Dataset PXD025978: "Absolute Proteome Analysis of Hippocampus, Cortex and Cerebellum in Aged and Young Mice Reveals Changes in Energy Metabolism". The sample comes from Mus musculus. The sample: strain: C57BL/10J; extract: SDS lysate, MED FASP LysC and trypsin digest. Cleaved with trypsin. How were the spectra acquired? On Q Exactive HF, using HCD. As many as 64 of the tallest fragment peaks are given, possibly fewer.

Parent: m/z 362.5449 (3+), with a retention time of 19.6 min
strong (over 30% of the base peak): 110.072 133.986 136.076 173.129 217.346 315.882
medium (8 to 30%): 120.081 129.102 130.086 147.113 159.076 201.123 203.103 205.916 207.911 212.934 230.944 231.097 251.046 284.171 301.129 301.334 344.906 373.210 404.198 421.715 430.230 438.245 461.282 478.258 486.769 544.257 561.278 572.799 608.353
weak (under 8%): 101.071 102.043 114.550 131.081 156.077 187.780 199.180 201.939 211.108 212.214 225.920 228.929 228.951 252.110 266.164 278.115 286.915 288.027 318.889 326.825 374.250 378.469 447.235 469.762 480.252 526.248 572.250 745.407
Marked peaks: Imm-H = 110.072; Imm-F = 120.081; y1-H2O = 129.102; y1-NH3 = 130.086; y1 = 147.113; a2 = 199.180; y6++ = 373.210; y3 = 374.250; y7-NH3++ = 421.715; y7++ = 430.230; y4 = 461.282; y8-NH3++ = 478.258; y8++ = 486.769; y5 = 608.353; y6 = 745.407
Call: ILNHFSARK
ID confidence: confident
Could also be: n/a
Mods: none
Protein match: Triacylglycerol hydrolase DDHD2 (Ddhd2, Q80Y98)
Residues whose order the peaks leave open: A7-R8